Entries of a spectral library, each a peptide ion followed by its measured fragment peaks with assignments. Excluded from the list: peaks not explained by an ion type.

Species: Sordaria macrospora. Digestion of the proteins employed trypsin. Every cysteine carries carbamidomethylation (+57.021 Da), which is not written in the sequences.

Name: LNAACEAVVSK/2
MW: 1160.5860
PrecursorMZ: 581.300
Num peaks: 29
84.045 12 immonium E-H2O
84.081 7 immonium K-NH3
86.097 100 immonium L/I
129.102 13 y1-H2O
130.086 3 y1-NH3
133.043 5 immonium C(cam)
147.112 12 y1
158.092 9 internal NA-CO
186.086 12 internal NA
200.139 14 a2
228.134 84 b2
232.074 3 internal AC
234.144 33 y2
257.124 6 internal NAA
282.144 5 b3-NH3
290.080 4 internal CE
299.171 38 b3
300.154 2 internal EAV
333.213 36 y3
353.181 4 b4-NH3
361.117 22 internal ACE
370.212 3 b4
460.184 15 internal CEAV
503.317 26 y5
632.360 19 y6
792.395 75 y7
863.428 55 y8
934.466 60 y9
1048.499 7 y10
P(correct): 99%